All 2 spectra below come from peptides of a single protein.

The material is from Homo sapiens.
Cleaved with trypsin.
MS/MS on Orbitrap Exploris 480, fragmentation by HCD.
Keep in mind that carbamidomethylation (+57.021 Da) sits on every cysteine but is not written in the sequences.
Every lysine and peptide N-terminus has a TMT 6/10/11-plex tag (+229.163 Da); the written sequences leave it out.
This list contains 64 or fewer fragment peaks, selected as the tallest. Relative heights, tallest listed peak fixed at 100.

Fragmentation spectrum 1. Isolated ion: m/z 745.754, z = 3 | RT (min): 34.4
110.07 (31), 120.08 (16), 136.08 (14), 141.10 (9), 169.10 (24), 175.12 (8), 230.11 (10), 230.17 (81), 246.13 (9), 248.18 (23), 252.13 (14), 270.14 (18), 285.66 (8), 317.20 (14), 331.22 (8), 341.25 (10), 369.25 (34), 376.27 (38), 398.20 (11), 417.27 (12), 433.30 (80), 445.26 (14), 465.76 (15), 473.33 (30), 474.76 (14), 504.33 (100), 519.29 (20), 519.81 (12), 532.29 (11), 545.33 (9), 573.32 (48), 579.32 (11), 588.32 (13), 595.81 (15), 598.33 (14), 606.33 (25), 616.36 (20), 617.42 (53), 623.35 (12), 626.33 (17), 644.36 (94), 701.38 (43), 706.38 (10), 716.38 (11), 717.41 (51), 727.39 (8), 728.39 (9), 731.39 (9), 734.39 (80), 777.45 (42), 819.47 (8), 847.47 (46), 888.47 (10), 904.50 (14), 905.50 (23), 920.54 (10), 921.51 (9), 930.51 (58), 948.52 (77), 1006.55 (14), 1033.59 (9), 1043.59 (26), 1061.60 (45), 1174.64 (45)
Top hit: TTSSQLTLPATQCLAGK
Certainty: firm
Annotation:
  376.27 y1
  433.30 y2
  504.33 y3
  617.42 y4
  777.45 y5
  905.50 y6
  1006.55 y7
  1174.64 y9
  644.36 y10++
  331.22 b1
  519.29 b3
  606.33 b4
  734.39 b5
  847.47 b6
  948.52 b7
  1061.60 b8
  888.47 y6-NH3
  579.32 y9-NH3++
  588.32 b4-H2O
  716.38 b5-H2O
  930.51 b7-H2O
  1043.59 b8-H2O
  141.10 internal PA-CO
  169.10 internal PA
  230.11 internal TQ
  252.13 internal PAT-H2O
  270.14 internal PAT
  398.20 internal PATQ
  230.17 cleaved tag

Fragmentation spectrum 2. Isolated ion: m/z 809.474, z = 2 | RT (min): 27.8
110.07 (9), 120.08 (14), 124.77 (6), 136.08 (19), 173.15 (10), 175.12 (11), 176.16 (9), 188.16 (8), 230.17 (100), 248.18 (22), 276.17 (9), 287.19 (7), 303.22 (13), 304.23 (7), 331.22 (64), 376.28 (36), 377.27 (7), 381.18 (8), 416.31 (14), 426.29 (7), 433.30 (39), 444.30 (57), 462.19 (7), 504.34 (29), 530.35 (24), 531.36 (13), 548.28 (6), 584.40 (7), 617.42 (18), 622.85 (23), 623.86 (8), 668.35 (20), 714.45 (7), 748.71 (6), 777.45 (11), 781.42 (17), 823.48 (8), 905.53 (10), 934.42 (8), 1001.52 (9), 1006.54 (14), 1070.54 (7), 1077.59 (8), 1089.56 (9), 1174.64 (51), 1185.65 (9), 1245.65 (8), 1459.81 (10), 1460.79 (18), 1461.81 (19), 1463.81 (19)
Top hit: TLPATQCLAGK
Certainty: firm
Annotation:
  376.28 y1
  433.30 y2
  504.34 y3
  617.42 y4
  777.45 y5
  1077.59 y8
  1174.64 y9
  331.22 b1
  444.30 b2
  1001.52 b7
  1185.65 b9
  426.29 b2-H2O
  823.48 b6-H2O
  303.22 a1
  416.31 a2
  230.17 cleaved tag

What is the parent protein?
Immunoglobulin heavy constant alpha 1 (IGHA1, P01876).

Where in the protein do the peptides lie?
TTSSQLTLPATQCLAGK (65-81), TLPATQCLAGK (71-81).

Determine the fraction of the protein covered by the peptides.
Coverage by residue: 17 of 398 (4%).